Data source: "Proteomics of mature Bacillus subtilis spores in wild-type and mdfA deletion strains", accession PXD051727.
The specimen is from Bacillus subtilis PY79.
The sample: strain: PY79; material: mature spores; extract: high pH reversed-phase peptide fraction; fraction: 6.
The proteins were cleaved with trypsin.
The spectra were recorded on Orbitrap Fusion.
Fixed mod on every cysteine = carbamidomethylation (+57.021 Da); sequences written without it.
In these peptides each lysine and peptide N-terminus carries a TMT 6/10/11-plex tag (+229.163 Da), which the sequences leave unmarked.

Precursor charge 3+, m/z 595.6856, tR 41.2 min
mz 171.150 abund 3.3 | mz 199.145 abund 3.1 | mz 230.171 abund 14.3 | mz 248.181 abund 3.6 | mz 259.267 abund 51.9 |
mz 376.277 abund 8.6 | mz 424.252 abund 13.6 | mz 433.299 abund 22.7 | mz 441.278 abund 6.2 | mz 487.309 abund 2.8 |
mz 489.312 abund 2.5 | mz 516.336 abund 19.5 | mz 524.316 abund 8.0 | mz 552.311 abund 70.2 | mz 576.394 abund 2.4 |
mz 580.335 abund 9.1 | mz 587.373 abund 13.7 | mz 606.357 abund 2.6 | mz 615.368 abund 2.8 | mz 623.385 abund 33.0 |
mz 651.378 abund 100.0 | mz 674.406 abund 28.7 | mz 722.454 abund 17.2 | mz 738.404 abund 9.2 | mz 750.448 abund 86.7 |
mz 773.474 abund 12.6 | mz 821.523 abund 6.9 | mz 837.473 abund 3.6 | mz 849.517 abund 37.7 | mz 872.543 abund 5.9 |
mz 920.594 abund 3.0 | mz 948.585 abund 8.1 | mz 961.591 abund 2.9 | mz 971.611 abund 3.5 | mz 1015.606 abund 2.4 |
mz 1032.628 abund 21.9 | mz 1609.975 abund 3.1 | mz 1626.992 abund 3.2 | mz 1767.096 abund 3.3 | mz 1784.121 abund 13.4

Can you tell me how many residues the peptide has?
13 residues long.

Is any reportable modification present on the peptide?
Yes. Mods: oxidation on M11.

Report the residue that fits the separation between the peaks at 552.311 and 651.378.
Observed 99.067, residue mass 99.068, matched to valine (V).

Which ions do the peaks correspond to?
{"171.15": "internal VV-CO", "199.15": "internal VV", "230.17": "intact tag", "376.28": "y(1)", "424.25": "b(2)", "433.30": "y(2)", "516.34": "y(3)-CH4SO", "524.32": "a(3)", "552.31": "b(3)", "580.34": "y(3)", "587.37": "y(4)-CH4SO", "623.39": "a(4)", "651.38": "b(4)", "674.41": "y(5)-CH4SO", "722.45": "a(5)", "738.40": "y(5)", "750.45": "b(5)", "773.47": "y(6)-CH4SO", "821.52": "a(6)", "837.47": "y(6)", "849.52": "b(6)", "872.54": "y(7)-CH4SO", "920.59": "a(7)", "948.59": "b(7)", "971.61": "y(8)-CH4SO"}

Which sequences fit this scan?
GHQVVVVVSAM[Oxidation]GK
Confidence: almost certain

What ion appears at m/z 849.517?
The peak at m/z 849.517 is the ion b(6), which here means the first 6 residues (GHQVVV), charge 1+.

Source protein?
Aspartokinase 2 (lysC, P08495), residues 33 to 45.

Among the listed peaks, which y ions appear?
y1, y2, y3, y5 and y6.